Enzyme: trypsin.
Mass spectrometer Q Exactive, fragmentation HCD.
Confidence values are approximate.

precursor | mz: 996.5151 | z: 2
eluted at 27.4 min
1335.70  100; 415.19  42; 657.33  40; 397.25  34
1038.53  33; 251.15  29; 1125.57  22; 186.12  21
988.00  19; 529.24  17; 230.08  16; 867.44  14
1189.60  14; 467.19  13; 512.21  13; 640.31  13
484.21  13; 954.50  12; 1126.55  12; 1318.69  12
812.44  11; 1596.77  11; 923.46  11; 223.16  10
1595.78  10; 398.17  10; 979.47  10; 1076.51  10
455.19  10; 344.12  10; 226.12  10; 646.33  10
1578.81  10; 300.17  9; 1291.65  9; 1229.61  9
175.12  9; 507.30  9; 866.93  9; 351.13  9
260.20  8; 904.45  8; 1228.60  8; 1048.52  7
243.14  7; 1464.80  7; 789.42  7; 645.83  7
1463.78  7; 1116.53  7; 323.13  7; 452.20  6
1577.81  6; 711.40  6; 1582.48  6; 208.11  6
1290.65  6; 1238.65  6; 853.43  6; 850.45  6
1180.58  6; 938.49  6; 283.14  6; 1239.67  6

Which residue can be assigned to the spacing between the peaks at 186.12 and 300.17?
A difference of 114.05 is observed; it matches asparagine (N), residue mass 114.04.

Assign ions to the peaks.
{"b2": 186.12, "int HL-CO": 223.16, "int ND": 230.08, "int KN": 243.14, "int HL": 251.15, "y2": 260.20, "b3-NH3": 283.14, "b3": 300.17, "int NDN": 344.12, "y3": 397.25, "b4-NH3": 398.17, "b4": 415.19, "int WQH": 452.20, "y4-H2O": 507.30, "b5-NH3": 512.21, "b5": 529.24, "b6-NH3": 640.31, "b6": 657.33, "y5": 711.40, "y13²⁺": 789.42, "y6": 812.44, "b8-NH3": 850.45, "b15²⁺": 866.93, "b16²⁺": 923.46, "b9": 954.50, "parent-NH3²⁺": 988.00, "y8": 1038.53, "y9": 1125.57, "y10": 1238.65, "y11": 1335.70, "b14": 1595.78}

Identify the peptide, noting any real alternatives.
GKNDNKPLSPETWQHLK 99%

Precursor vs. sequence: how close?
The mass error is -3.4 ppm, as the calculated m/z is 996.5185.

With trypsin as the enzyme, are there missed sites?
1, after K2.